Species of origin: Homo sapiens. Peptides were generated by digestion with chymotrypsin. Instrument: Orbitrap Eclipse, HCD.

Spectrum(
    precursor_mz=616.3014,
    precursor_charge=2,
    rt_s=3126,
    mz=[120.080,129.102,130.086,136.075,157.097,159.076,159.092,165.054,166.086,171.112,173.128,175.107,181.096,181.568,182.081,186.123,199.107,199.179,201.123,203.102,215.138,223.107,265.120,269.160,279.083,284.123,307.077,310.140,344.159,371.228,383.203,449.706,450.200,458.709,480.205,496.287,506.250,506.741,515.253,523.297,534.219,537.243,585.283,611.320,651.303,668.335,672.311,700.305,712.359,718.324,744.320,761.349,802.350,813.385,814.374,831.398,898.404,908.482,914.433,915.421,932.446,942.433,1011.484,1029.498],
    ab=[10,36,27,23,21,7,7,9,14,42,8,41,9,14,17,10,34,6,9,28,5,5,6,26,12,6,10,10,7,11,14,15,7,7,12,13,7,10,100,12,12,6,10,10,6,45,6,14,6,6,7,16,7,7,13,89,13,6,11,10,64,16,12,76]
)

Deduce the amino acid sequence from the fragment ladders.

Precursor: m/z 616.3014; charge: 2+; neutral mass: 1230.588 Da.

For the y series, read from the C-terminus and start from water plus a proton (19.018):
y2 269.160: +250.142 = a gap consistent with H + L/I
y3 383.203: +114.043 = N
y4 496.287: +113.084 = L/I
y6 668.335: +172.048 = a gap consistent with D + G
y7 831.398: +163.063 = Y
y8 932.446: +101.048 = T
y9 1029.498: +97.052 = P
The gap from the last y ion to the whole peptide (MH+) is 202.10, which corresponds to a gap consistent with A + M, or C + V, or T + T

So far the sequence reads {202.10}PTY{172.048}LN{250.142}, with masses in place of the unread parts. L stands for leucine or isoleucine, which have the same mass.

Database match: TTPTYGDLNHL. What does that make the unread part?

TT weighs 202.095, for the gap of 202.10.
GD weighs 172.048, for the gap of 172.048.
HL weighs 250.143, for the gap of 250.142.
Calculated mass 1230.588 Da; observed 1230.588 Da.

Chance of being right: 0.99
Peak annotations:
269.16  y2
383.20  y3
496.29  y4
668.34  y6
831.40  y7
932.45  y8
1029.50  y9
515.25  y9^2+
203.10  b2
651.30  y6-17
813.39  y7-18
814.37  y7-17
914.43  y8-18
915.42  y8-17
1011.48  y9-18
506.25  y9-18^2+
506.74  y9-17^2+
175.11  a2
171.11  internal TP-28
181.10  internal TP-18
199.11  internal TP
265.12  internal TY
534.22  internal PTYGD
136.08  imm Y